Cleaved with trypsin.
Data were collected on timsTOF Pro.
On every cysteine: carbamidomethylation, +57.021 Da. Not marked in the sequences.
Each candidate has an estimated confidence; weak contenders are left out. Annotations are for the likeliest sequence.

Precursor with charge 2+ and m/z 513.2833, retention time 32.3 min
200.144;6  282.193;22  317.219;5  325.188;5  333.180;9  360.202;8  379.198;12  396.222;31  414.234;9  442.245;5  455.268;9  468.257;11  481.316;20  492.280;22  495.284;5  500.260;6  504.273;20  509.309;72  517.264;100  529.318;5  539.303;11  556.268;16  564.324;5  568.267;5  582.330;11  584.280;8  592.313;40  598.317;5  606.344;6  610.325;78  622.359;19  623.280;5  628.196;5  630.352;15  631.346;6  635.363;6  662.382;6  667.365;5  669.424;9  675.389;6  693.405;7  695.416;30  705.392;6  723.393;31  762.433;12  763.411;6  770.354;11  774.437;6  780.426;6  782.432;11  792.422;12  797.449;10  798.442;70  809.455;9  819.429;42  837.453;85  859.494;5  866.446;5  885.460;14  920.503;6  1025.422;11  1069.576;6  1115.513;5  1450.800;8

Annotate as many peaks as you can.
{"200.14": "a2", "325.19": "b3", "333.18": "y4", "379.20": "b4-NH3", "396.22": "b4", "481.32": "a5", "492.28": "b5-NH3", "504.27": "p-H2O 2+", "509.31": "b5", "517.26": "y6", "630.35": "y7", "675.39": "b7-H2O", "693.41": "b7", "762.43": "b8-H2O", "763.41": "b8-NH3", "780.43": "b8", "798.44": "y9", "809.46": "a9", "819.43": "b9-H2O", "837.45": "b9"}

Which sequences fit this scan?
NLPALPSSGLG, high, 99%

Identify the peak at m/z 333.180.
At m/z 333.180 the ion is y4, which denotes the last 4 residues (SGLG), charge 1+.

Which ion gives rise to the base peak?
What appears at m/z 517.264 is y6, namely the last 6 residues (PSSGLG), charge 1+.